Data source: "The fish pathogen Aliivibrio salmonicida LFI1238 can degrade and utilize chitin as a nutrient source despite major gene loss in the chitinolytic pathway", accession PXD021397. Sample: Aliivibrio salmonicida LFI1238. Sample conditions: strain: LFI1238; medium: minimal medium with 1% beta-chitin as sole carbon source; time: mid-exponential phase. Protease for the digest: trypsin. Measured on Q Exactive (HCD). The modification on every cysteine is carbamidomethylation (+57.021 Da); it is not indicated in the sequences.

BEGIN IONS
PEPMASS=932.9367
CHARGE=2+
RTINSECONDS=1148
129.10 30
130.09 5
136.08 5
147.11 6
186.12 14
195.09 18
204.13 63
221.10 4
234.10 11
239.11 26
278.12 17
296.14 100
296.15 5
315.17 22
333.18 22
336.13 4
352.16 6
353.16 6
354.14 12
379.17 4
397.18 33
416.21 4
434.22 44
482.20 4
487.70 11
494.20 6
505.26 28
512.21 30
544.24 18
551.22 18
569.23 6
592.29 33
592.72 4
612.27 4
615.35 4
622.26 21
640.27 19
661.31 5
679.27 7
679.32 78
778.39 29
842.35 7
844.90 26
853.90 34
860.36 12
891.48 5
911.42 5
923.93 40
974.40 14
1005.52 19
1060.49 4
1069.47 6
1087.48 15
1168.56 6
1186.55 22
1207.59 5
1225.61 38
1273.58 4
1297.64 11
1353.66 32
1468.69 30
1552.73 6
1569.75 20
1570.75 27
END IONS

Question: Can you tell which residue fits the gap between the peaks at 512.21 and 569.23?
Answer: For a gap of 57.02, the match is glycine (G), with residue mass 57.02.

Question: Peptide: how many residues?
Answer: A total of 19 residues.

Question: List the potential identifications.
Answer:
* TGHTDGAGYNLVSSATEGK (99%)

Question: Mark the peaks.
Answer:
- 129.10: y1-H2O+
- 130.09: y1-NH3+
- 136.08: Y immonium
- 147.11: y1+
- 186.12: y2-H2O+
- 195.09: int. GH
- 204.13: y2+
- 221.10: int. HT-H2O
- 239.11: int. HT
- 278.12: b3-H2O+
- 296.14: b3+
- 315.17: y3-H2O+
- 333.18: y3+
- 336.13: int. HTD-H2O
- 354.14: int. HTD
- 379.17: b4-H2O+
- 397.18: b4+
- 416.21: y4-H2O+
- 434.22: y4+
- 487.70: b10++
- 494.20: b5-H2O+
- 505.26: y5+
- 512.21: b5+
- 544.24: b11++
- 551.22: b6-H2O+
- 569.23: b6+
- 592.29: y6+
- 612.27: a7+
- 622.26: b7-H2O+
- 640.27: b7+
- 661.31: y7-H2O+
- 679.27: b8-H2O+
- 679.32: y7+
- 778.39: y8+
- 842.35: b9-H2O+
- 844.90: y17-H2O++
- 853.90: y17++
- 860.36: b9+
- 891.48: y9+
- 923.93: p-H2O++
- 974.40: b10+
- 1005.52: y10+
- 1069.47: b11-H2O+
- 1087.48: b11+
- 1186.55: b12+
- 1207.59: y12-H2O+
- 1225.61: y12+
- 1273.58: b13+
- 1353.66: y14+
- 1468.69: y15+
- 1569.75: y16+
- 1570.75: y16+ isotope